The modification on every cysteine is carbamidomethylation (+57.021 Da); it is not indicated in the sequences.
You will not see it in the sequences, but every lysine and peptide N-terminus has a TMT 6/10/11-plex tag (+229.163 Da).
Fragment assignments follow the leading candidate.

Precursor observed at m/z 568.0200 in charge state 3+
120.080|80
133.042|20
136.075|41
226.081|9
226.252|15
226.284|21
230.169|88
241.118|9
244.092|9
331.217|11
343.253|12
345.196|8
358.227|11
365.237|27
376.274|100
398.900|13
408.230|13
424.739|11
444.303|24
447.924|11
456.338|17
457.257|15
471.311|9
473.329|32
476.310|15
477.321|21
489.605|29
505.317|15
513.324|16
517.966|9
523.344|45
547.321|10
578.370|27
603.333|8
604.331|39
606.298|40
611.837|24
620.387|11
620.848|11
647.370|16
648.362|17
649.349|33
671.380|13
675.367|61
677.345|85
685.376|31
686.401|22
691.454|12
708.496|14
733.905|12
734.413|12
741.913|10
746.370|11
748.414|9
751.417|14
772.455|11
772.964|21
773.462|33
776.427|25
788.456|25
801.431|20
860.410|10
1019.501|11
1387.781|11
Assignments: immonium F 120.080, tag ion 230.169, b1 343.253, y1 376.274, b2 456.338, y2 473.329, b6^2 476.310, y3 620.387, b4-17 708.496, y4-17 734.413
Putative peptide: ILIRPEMFPK [very high, 99%]
Theoretical neutral mass: 1701.0417 Da
Error: -2.1 ppm
Taxon: Homo sapiens
Precursor neutral mass: 1701.038 Da

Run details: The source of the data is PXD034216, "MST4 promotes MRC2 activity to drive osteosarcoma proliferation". Origin (species): Homo sapiens. Conditions of this sample: strain: SaOS-2; material: osteosarcoma cells; tmt mix: MST4 overexpression and empty vector control, three replicates each. The sample was digested using trypsin. Instrument: Orbitrap Fusion; fragmentation: HCD.